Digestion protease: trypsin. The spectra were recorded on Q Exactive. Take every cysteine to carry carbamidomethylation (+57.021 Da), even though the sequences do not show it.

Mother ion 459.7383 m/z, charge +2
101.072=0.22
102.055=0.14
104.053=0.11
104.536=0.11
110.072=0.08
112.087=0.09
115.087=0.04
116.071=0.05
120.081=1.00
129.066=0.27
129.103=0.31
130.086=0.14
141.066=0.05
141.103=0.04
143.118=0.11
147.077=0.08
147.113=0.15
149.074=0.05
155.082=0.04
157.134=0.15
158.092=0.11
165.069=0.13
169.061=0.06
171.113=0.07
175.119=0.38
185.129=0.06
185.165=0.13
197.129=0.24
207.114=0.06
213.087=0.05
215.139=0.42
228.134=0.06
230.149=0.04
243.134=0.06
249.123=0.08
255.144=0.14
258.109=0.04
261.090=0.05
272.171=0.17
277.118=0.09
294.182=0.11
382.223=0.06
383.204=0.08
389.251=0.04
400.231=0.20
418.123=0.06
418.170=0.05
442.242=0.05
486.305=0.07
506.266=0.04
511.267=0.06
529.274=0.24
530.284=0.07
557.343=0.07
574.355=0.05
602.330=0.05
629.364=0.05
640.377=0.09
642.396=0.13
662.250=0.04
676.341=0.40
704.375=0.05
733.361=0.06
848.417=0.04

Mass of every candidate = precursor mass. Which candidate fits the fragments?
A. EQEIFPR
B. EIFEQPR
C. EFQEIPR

B, that is, EIFEQPR. Per candidate, the matched b and y ions number 3 for A, 6 for B and 3 for C.

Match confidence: high
Assignments: [(101.072, "Imm-Q"), (102.055, "a1"), (112.087, "Imm-R-NH3"), (120.081, "Imm-F"), (158.092, "y1-NH3"), (175.119, "y1"), (215.139, "a2"), (243.134, "b2"), (249.123, "int(FE-CO)"), (255.144, "y2-NH3"), (258.109, "int(EQ)"), (272.171, "y2"), (277.118, "int(FE)"), (382.223, "y3-H2O"), (383.204, "y3-NH3"), (400.231, "y3"), (511.267, "y4-H2O"), (529.274, "y4"), (676.341, "y5")]